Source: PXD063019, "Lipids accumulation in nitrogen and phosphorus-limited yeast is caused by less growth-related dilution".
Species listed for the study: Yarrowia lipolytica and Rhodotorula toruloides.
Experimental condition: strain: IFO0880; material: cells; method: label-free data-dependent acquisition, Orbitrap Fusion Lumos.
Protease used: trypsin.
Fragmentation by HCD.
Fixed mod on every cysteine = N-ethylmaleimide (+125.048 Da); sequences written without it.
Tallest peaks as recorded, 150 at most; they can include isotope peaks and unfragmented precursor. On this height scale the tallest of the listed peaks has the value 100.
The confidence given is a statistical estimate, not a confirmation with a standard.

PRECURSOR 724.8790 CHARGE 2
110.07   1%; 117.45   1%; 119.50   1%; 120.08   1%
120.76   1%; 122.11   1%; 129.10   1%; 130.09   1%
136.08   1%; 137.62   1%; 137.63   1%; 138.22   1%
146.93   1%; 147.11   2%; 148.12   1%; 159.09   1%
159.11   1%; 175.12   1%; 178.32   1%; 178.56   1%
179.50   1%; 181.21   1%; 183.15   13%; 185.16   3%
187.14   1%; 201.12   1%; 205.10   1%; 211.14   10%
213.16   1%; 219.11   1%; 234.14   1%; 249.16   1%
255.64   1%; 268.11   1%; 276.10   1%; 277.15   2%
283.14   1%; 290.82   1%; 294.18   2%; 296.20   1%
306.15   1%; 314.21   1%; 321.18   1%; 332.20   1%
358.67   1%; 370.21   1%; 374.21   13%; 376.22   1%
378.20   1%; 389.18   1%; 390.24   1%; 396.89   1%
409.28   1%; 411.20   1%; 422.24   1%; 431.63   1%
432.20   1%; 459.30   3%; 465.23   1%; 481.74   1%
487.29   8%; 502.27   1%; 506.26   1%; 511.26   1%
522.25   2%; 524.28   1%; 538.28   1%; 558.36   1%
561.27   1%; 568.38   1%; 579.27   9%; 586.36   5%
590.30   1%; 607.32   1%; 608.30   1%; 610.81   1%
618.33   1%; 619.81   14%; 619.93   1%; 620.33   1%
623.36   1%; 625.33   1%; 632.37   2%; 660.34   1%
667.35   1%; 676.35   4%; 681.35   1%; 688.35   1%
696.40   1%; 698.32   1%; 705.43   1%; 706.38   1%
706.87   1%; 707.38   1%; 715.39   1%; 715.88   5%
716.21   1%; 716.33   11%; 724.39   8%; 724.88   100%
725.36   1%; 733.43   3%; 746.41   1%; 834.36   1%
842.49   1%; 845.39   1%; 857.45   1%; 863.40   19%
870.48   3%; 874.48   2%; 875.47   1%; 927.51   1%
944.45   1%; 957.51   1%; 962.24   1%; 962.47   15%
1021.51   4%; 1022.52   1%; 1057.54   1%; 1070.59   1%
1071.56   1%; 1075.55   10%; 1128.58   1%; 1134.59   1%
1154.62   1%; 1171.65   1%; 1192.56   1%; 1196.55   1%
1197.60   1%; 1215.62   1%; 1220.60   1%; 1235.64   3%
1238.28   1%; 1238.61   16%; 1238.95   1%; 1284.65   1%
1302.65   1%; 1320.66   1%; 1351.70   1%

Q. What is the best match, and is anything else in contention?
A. PIYLVFHGGSGSSK
Est. probability: 0.99

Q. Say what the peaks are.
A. Imm-H = 110.07, Imm-F = 120.08, y1-18 = 129.10, y1-17 = 130.09, Imm-Y = 136.08, y1 = 147.11, a2 = 183.15, internal LV-28 = 185.16, b2 = 211.14, internal LV = 213.16, y2 = 234.14, internal IY-28 = 249.16, internal IY = 277.15, y3 = 321.18, y8^2+ = 358.67, b3 = 374.21, internal YLV = 376.22, y4 = 378.20, y9^2+ = 432.20, a4 = 459.30, y5 = 465.23, y10^2+ = 481.74, b4 = 487.29, y6 = 522.25, y11^2+ = 538.28, a5 = 558.36, y7-18 = 561.27, y7 = 579.27, b5 = 586.36, b12^2+ = 608.30, y12-18^2+ = 610.81, y12^2+ = 619.81, y13-18^2+ = 667.35, y13^2+ = 676.35, y8-18 = 698.32, a6 = 705.43, parent-18^2+ = 715.88, y8 = 716.33, parent^2+ = 724.88, b6 = 733.43, a7 = 842.49, y9-18 = 845.39, y9 = 863.40, b7 = 870.48, b8 = 927.51, y10-18 = 944.45, y10 = 962.47, y11-18 = 1057.54, b10 = 1071.56, y11 = 1075.55, b11 = 1128.58, b12-18 = 1197.60, b12 = 1215.62, y12-18 = 1220.60, y12 = 1238.61, b13-18 = 1284.65, b13 = 1302.65, y13 = 1351.70

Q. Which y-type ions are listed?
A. y1, y2, y3, y4, y5, y6, y7, y8, y9, y10, y11, y12 and y13.

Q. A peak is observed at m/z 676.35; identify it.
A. The signal at m/z 676.35 corresponds to y13^2+, namely the last 13 residues (IYLVFHGGSGSSK), charge 2+.

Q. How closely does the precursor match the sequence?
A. The calculated m/z is 724.8803, so the error is -1.7 ppm.